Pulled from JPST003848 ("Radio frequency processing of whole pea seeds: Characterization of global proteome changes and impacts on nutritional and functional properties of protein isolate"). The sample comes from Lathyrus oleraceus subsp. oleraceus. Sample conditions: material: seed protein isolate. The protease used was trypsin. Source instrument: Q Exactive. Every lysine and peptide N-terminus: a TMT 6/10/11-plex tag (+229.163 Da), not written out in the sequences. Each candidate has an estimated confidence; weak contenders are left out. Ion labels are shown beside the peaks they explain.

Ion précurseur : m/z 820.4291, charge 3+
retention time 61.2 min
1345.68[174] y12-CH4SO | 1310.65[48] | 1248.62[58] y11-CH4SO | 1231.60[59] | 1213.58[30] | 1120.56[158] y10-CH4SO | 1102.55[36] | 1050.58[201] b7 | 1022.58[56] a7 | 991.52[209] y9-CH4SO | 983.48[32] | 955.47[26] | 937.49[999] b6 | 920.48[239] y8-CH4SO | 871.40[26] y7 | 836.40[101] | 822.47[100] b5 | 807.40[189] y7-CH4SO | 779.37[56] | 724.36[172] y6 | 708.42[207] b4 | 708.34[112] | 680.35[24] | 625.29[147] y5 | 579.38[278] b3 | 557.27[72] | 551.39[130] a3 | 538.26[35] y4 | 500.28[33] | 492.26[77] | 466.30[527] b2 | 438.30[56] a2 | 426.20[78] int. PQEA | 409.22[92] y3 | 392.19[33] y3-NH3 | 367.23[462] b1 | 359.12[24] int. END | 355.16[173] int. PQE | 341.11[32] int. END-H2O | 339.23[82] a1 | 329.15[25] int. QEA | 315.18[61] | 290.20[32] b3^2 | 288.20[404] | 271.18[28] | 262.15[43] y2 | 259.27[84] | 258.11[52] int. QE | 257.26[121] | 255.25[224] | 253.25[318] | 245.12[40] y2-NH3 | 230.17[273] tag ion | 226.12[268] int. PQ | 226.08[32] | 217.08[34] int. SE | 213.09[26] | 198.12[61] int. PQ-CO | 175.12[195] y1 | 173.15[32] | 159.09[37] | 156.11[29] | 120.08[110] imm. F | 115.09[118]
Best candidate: HVIENDLPQEALM[Oxidation]VSEFSR
Match confidence: 0.90
Close rivals: -
Elemental formula: C104[13C]4H172N27[15N]O35S
Error: +11.8 ppm
Intensity explained: 73%
Source protein: Gfo/Idh/MocA-like oxidoreductase N-terminal domain-containing protein (KIW84_012615, A0A9D5GWY1)
Position in protein: 298-316
Protein's organism: Pisum sativum
Order not shown by the fragments: P8-L12